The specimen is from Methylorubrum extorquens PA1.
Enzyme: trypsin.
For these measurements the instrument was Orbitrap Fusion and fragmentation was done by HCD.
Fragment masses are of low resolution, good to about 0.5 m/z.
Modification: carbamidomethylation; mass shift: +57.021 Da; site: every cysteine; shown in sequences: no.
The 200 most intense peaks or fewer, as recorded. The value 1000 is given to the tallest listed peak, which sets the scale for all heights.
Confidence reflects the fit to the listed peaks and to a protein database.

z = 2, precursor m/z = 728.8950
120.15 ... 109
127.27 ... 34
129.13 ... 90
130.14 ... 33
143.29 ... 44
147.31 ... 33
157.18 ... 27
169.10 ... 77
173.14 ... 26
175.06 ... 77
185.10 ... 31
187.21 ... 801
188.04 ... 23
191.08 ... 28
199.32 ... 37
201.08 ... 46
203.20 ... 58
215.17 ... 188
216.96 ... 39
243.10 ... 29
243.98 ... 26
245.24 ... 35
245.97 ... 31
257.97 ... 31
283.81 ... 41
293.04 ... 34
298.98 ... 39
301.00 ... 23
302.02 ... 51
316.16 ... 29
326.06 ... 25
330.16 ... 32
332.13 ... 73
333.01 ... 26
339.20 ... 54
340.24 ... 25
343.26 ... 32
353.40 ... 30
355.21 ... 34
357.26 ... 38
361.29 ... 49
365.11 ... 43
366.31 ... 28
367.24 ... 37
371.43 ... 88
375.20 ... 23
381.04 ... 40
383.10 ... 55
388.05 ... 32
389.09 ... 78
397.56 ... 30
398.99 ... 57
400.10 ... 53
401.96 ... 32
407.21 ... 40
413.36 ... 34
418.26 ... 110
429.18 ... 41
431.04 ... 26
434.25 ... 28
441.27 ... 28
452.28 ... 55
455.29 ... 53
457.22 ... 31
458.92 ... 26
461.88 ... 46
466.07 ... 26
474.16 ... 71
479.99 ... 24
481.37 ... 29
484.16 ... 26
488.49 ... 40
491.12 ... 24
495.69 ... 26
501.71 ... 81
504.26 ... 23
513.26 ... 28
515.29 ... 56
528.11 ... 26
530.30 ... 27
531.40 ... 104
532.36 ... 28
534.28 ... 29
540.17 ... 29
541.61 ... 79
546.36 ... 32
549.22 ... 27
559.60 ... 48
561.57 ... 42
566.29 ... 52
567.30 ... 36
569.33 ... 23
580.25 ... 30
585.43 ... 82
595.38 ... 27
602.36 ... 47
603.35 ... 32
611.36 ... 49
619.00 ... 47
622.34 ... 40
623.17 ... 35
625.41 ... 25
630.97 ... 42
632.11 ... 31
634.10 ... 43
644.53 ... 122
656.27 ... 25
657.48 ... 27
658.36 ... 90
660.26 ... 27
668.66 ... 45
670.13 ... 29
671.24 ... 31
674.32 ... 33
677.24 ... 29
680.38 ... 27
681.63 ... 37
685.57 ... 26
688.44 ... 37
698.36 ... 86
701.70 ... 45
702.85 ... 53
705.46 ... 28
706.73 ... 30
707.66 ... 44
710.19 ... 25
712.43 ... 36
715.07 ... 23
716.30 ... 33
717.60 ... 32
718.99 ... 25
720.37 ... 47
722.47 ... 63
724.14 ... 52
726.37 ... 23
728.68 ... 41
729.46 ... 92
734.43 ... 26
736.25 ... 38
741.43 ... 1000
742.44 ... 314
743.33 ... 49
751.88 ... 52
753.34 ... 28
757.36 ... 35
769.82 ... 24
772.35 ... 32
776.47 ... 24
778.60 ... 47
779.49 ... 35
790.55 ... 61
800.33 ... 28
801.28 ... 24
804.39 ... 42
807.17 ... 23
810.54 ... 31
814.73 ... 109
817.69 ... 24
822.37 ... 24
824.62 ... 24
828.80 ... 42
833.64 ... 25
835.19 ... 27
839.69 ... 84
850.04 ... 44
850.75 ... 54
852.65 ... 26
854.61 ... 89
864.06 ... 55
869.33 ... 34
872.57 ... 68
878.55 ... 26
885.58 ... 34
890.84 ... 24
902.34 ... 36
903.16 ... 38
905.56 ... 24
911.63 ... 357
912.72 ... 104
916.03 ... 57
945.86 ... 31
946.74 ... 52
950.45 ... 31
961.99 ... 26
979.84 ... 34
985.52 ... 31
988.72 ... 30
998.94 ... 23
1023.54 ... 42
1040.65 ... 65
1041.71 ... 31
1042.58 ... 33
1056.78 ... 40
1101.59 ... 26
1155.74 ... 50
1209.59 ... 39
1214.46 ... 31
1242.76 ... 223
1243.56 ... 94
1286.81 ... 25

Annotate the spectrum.
361.29 y2; 418.26 y3; 531.40 y4; 644.53 y5; 741.43 y6; 371.43 y6++; 854.61 y7; 911.63 y8; 1040.65 y9; 1242.76 y11; 215.17 b2; 546.36 b5; 585.43 b6-H2O; 698.36 b7-H2O; 187.21 a2; 532.36 y4 13C; 742.44 y6 13C; 912.72 y8 13C; 1041.71 y9 13C

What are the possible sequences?
TLSDEGLPLLGWR (confident)

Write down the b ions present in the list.
b2 and b5.

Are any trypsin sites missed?
Missed sites: 0.